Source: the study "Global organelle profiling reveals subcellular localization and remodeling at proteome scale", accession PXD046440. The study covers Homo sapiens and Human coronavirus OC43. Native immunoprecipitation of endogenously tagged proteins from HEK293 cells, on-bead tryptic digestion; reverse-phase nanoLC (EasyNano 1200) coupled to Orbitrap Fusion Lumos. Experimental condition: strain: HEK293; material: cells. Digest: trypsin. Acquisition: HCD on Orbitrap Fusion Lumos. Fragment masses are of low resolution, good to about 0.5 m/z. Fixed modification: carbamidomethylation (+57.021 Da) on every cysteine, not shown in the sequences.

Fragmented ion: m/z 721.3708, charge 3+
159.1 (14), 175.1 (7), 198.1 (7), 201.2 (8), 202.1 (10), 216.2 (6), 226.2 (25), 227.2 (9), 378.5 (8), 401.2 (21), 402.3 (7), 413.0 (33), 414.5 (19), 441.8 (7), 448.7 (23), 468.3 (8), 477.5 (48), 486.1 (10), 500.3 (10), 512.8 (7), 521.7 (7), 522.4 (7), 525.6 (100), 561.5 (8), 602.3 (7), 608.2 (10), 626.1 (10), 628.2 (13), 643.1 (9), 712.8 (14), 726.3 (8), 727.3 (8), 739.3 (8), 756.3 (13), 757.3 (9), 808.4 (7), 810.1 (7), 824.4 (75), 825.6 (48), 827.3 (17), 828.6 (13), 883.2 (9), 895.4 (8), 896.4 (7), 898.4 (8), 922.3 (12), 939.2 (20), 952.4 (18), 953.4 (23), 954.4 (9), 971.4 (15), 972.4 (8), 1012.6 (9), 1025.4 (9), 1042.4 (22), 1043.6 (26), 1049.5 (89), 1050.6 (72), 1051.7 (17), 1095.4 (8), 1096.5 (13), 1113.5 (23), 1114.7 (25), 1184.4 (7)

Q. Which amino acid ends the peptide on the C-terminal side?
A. Arginine, symbol R.

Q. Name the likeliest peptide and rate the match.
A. QHFETLASGAAPGAPVQVPER - confident, 99%

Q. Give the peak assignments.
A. 175.1 is y1 | 401.2 is y3 | 201.2 is y3++ | 500.3 is y4 | 628.2 is y5 | 727.3 is y6 | 824.4 is y7 | 895.4 is y8 | 952.4 is y9 | 1049.5 is y10 | 525.6 is y10++ | 643.1 is b5 | 756.3 is b6 | 378.5 is b6++ | 827.3 is b7 | 971.4 is b9 | 486.1 is b9++ | 1042.4 is b10 | 521.7 is b10++ | 1113.5 is b11 | 739.3 is b6-NH3 | 953.4 is b9-H2O | 1025.4 is b10-NH3 | 512.8 is b10-H2O++ | 1095.4 is b11-H2O | 413.0 is y7++ or b3 | 402.3 is y3 isotope | 954.4 is b9-H2O isotope | 972.4 is b9 isotope | 1050.6 is y10 isotope

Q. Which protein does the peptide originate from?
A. Mitogen-activated protein kinase-binding protein 1 (MAPKBP1, O60336, Homo sapiens), residues 1071 to 1091.

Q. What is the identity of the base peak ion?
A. The peak at m/z 525.6 is y10++: the last 10 residues (PGAPVQVPER), charge 2+.

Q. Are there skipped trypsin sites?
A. No site was missed.

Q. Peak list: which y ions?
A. y1, y3, y4, y5, y6, y7, y8, y9 and y10.